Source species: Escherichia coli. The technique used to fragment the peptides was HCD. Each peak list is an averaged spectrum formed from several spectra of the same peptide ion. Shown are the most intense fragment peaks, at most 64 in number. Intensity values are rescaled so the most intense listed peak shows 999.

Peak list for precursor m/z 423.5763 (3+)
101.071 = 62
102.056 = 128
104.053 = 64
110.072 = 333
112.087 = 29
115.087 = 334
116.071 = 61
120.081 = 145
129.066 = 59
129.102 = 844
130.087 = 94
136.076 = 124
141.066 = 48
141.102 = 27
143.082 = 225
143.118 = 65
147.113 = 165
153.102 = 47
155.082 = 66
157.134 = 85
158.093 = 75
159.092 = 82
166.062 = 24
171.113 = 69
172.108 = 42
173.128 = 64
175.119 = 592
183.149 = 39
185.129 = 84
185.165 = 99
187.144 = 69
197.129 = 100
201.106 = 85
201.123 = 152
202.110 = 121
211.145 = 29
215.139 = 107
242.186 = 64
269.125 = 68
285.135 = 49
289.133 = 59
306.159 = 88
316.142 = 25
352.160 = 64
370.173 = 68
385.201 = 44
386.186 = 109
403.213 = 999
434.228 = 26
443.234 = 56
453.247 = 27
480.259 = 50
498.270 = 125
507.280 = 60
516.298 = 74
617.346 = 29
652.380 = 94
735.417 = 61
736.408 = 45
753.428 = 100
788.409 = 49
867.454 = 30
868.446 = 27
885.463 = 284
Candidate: AAIKPGNTLPMR
Match confidence: 0.99
Modifications: none | Molecular formula: C55H97N17O15S | Calculated mass: 1267.7071 Da | Share of listed intensity explained: 59% | Source protein: Large ribosomal subunit protein uL2 (rplB, P60422) | Protein's organism: Escherichia coli | Order not fixed by the main ion series: G6-N7
Annotation:
ion	m/z
y3	403.213
y1	175.119
a2	115.087
y8	885.463
b2	143.082
y3(2+)	202.110
y3-17	386.186
int(TL)	215.139
b8	753.428
int(TL-18)	197.129
b7	652.380
y2	306.159
int(AI-28)	157.134
int(AI)	185.129
y1-17	158.093
y4	516.298
int(TL-28)	187.144
int(PGNT)	370.173
int(PGN)	269.125
int(PG)	155.082
int(IK)	242.186
imm M	104.053
b8-18	735.417
y9(2+)	507.280
y2-17	289.133
y8(2+)	443.234
y7	788.409
b8-18 isotope	736.408
y3-18	385.201
int(LP-28)	183.149
y8-18	867.454
imm R-17	112.087
int(LP)	211.145
y5	617.346
y8-18 isotope	868.446
y8-18(2+)	434.228